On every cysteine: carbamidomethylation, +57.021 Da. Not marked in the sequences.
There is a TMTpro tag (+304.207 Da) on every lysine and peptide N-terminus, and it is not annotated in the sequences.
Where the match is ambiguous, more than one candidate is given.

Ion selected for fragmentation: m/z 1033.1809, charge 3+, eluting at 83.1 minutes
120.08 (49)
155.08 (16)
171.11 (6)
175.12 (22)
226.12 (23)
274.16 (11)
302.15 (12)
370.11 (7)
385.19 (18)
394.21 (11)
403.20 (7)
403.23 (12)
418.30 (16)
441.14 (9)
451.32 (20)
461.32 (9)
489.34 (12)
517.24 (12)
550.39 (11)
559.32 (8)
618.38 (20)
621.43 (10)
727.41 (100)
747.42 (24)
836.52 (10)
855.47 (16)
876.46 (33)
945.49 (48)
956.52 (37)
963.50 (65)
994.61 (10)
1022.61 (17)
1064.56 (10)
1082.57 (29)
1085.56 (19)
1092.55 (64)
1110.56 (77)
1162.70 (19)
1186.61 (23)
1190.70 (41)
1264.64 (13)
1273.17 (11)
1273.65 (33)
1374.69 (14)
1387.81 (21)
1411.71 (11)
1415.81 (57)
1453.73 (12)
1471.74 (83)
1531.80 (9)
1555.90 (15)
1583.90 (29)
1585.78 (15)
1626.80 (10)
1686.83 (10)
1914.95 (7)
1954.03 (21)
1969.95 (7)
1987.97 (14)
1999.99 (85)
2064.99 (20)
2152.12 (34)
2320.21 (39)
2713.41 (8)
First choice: LAEEESFPGFTNPTSTETQPAGVIDR (secure, 99%)
PTMs: only the fixed ones | Chemical formula: C129[13C]7H210N32[15N]2O48 | Mass error: -0.1 ppm | Share of listed intensity explained: 62% | Bonds covered: 21 of 25 | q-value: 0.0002 | Residues the ladder does not order: P8-G9, P20-A21, G22-V23, I24-D25
Annotated peaks:
- imm(F), 120.08
- internal-PG, 155.08
- y1, 175.12
- internal-QP, 226.12
- internal-FPG, 302.15
- internal-PGFT, 403.20
- y3, 403.23
- b1, 418.30
- b2, 489.34
- internal-PGFTN, 517.24
- y5, 559.32
- b3, 618.38
- y7, 727.41
- b4, 747.42
- y8, 855.47
- b5, 876.46
- b6-H2O, 945.49
- y9, 956.52
- b6, 963.50
- a7, 1082.57
- y10, 1085.56
- b7-H2O, 1092.55
- b7, 1110.56
- y11, 1186.61
- b9, 1264.64
- y12, 1273.65
- y13, 1374.69
- b10, 1411.71
- y14-H2O, 1453.73
- y14, 1471.74
- y15, 1585.78
- b12, 1626.80
- y16, 1686.83
- y19-H2O, 1969.95
- y19, 1987.97

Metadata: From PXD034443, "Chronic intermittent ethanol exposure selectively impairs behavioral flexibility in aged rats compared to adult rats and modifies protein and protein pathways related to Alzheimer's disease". Species of origin: Rattus norvegicus. Conditions of this sample: material: hippocampus; time: young adult (8 weeks old at start); tmt mix: ethanol gavage and water gavage rats; fraction: 14. The enzyme used for digestion was trypsin. What were the spectra measured on? Q Exactive HF.